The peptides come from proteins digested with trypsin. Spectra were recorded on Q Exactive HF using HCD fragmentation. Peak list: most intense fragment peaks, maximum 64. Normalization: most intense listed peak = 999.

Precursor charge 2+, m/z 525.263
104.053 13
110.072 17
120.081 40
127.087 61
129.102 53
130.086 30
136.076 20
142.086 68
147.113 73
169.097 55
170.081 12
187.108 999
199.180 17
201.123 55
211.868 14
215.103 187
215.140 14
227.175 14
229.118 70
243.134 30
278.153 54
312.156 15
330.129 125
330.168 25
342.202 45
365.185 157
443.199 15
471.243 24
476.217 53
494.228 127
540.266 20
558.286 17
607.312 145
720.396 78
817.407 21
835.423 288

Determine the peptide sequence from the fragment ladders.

For the precursor at m/z 525.263 in charge state 2+, the neutral mass is 1048.511 Da.

y series read C-terminus first; origin at water plus a proton (19.018):
y1 147.113: +128.095 = K
y2 278.153: +131.040 = M
y3 365.185: +87.032 = S
y4 494.228: +129.043 = E
y5 607.312: +113.084 = L/I
y6 720.396: +113.084 = L/I
y7 835.423: +115.027 = D
From the end of the y ladder to the whole peptide (MH+): 214.10 = a gap (could be D + V, in either order)

Take a proton (1.007) as the start and read the b series from the N-terminus:
b2 215.103: +214.096 = a gap (could be D + V, in either order)
b3 330.129: +115.026 = D

Result: [214.096 Da]DLLESMK, incomplete where a mass is shown. L is written for L/I.

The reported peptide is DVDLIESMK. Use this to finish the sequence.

- DV: calculated 214.095, observed 214.096
Calculated mass 1048.511 Da; observed 1048.511 Da.

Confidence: confident, 99%
Fragment assignments:
* 104.053 = immonium M
* 129.102 = y1-18
* 130.086 = y1-17
* 147.113 = y1
* 187.108 = a2
* 199.180 = internal LI-28
* 201.123 = internal DL-28
* 215.103 = b2
* 215.140 = internal IE-28
* 227.175 = internal LI
* 229.118 = internal DL
* 243.134 = internal IE
* 278.153 = y2
* 312.156 = internal IES-18
* 330.129 = b3
* 330.168 = internal IES
* 342.202 = internal DLI
* 365.185 = y3
* 471.243 = internal DLIE
* 476.217 = y4-18
* 494.228 = y4
* 607.312 = y5
* 720.396 = y6
* 817.407 = y7-18
* 835.423 = y7